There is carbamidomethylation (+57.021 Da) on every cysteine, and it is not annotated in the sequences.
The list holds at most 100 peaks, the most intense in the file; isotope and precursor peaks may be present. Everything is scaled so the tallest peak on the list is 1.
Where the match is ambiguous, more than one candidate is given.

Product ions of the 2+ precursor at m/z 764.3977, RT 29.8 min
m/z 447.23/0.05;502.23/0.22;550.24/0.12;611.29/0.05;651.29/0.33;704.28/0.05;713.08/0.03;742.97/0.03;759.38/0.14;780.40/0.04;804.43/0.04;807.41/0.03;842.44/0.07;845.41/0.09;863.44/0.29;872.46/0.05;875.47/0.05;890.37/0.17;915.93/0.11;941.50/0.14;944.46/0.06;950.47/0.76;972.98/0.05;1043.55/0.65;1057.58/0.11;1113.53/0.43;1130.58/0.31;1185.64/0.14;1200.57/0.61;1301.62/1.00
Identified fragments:
- 550.24: y4
- 651.29: y5
- 863.44: y7
- 950.47: y8
- 1113.53: y9
- 1200.57: y10
- 1301.62: y11
Possible peptides:
#1 LLTSYSVLTCSNR(me) 0.85
Chemical formula: C65H110N18O22S; Calculated mass: 1526.7763 Da; Mass error: +3.0 ppm; Backbone bonds with an ion: 7 of 12; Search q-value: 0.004; Precursor neutral mass: 1526.781 Da

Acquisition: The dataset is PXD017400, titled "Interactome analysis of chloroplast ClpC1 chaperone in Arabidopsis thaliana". Species: Arabidopsis thaliana. Digestion enzyme: trypsin. Which instrument? Q Exactive.